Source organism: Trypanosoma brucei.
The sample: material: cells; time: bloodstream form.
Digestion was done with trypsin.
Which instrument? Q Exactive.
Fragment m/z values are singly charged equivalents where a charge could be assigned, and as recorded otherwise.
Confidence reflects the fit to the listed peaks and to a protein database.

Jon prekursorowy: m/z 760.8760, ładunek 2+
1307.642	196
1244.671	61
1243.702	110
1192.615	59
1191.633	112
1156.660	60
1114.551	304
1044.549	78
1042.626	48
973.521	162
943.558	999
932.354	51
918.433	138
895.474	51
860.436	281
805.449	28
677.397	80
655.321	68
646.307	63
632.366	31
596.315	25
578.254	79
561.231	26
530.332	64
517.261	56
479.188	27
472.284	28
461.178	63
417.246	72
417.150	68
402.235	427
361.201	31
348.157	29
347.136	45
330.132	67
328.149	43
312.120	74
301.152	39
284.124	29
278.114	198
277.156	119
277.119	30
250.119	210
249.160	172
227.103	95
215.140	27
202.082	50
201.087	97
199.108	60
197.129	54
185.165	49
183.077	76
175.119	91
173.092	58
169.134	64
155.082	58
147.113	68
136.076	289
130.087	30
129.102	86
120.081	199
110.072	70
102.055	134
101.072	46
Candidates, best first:
* EAEFALTLEDPSAK, 99%
Modifications: none; Intensity explained: 32%; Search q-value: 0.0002
Ions assigned:
1307.642	196 unknown
1244.671	61 unknown
1243.702	110 unknown
1192.615	59 unknown
1191.633	112 y11+
1156.660	60 unknown
1114.551	304 unknown
1044.549	78 y10+
1042.626	48 unknown
973.521	162 y9+
943.558	999 unknown
932.354	51 unknown
918.433	138 unknown
895.474	51 unknown
860.436	281 y8+
805.449	28 unknown
677.397	80 unknown
655.321	68 unknown
646.307	63 y6+
632.366	31 unknown
596.315	25 y11++
578.254	79 unknown
561.231	26 unknown
530.332	64 unknown
517.261	56 y5+
479.188	27 unknown
472.284	28 unknown
461.178	63 unknown
417.246	72 unknown
417.150	68 unknown
402.235	427 y4+
361.201	31 unknown
348.157	29 internal AEF
347.136	45 unknown
330.132	67 b3+
328.149	43 unknown
312.120	74 b3-H2O+
301.152	39 unknown
284.124	29 unknown
278.114	198 unknown
277.156	119 unknown
277.119	30 unknown
250.119	210 unknown
249.160	172 unknown
227.103	95 unknown
215.140	27 unknown
202.082	50 unknown
201.087	97 b2+
199.108	60 unknown
197.129	54 unknown
185.165	49 unknown
183.077	76 b2-H2O+
175.119	91 unknown
173.092	58 a2+
169.134	64 unknown
155.082	58 unknown
147.113	68 y1+
136.076	289 unknown
130.087	30 y1-NH3+
129.102	86 y1-H2O+
120.081	199 immonium F
110.072	70 unknown
102.055	134 a1+
101.072	46 unknown